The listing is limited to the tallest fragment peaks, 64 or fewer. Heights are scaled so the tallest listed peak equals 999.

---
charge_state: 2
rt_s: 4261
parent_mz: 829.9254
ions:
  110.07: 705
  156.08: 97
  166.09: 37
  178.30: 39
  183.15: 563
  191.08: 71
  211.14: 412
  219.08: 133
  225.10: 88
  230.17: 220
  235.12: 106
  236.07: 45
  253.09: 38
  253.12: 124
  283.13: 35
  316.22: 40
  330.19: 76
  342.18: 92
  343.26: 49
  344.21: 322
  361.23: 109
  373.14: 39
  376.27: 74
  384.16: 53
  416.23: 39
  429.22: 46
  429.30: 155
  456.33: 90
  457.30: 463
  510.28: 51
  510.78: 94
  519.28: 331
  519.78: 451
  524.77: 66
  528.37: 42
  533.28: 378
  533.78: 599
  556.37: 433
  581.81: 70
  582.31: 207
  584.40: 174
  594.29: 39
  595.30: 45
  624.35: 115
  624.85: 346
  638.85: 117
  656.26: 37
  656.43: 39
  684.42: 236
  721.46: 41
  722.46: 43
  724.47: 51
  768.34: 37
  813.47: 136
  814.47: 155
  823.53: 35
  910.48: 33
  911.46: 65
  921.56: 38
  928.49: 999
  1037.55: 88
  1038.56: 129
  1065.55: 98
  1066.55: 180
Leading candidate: [TMT6plex]-NIVQEDHPIMSF
Posterior probability: 0.99
Other contenders: none close
Elemental formula: C71[13C]4H116N17[15N]O22S; Bond coverage: 11 of 11; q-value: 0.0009; Measured neutral mass: 1657.836 Da; Peptide ends: one end was not made by the enzyme; Residues the ladder does not order: none
Marked peaks: 166.09 -> y1, 253.12 -> y2, 384.16 -> y3, 594.29 -> y5, 344.21 -> b1, 457.30 -> b2, 556.37 -> b3, 684.42 -> b4, 813.47 -> b5, 928.49 -> b6, 1065.55 -> b7, 533.28 -> b7 2+, 581.81 -> b8 2+, 910.48 -> b6-H2O, 911.46 -> b6-NH3, 316.22 -> a1, 429.30 -> a2, 528.37 -> a3, 656.43 -> a4, 1037.55 -> a7, 183.15 -> PI-CO internal, 191.08 -> MS-CO internal, 211.14 -> PI internal, 219.08 -> MS internal, 225.10 -> DH-CO internal, 235.12 -> HP internal, 253.09 -> DH internal, 342.18 -> PIM internal, 373.14 -> QED internal, 429.22 -> PIMS internal, 110.07 -> imm H, 230.17 -> cleaved tag

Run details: The study covers Homo sapiens and Mus musculus. The sample: method: TMT isobaric labelling, high pH reversed-phase fractionation, nanoLC-MS/MS DDA; fraction: fraction 10. The proteins were cleaved with trypsin. Frag. method: HCD.